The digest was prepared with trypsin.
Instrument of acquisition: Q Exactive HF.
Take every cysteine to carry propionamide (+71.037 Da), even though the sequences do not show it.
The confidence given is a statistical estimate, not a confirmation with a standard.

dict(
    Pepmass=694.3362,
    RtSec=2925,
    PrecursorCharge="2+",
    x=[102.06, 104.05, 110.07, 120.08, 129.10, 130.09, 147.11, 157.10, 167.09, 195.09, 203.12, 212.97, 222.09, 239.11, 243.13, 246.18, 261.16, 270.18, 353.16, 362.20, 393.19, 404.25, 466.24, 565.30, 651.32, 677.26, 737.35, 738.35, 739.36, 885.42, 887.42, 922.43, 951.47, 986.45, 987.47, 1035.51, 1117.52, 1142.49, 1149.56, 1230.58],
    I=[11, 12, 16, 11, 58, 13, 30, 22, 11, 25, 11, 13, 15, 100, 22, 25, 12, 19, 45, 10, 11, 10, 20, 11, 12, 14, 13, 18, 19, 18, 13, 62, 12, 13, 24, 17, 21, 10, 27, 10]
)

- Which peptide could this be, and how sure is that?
  THNLPEMFGDVK (very high, 99%)

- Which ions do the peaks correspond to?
  102.06	immonium E
104.05	immonium M
110.07	immonium H
120.08	immonium F
129.10	y1-18
130.09	y1-17
147.11	y1
239.11	b2
246.18	y2
353.16	b3
466.24	b4
565.30	y5
677.26	internal-PEMFGD
922.43	y8
1035.51	y9
1142.49	b10
1149.56	y10

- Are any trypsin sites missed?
  No, none.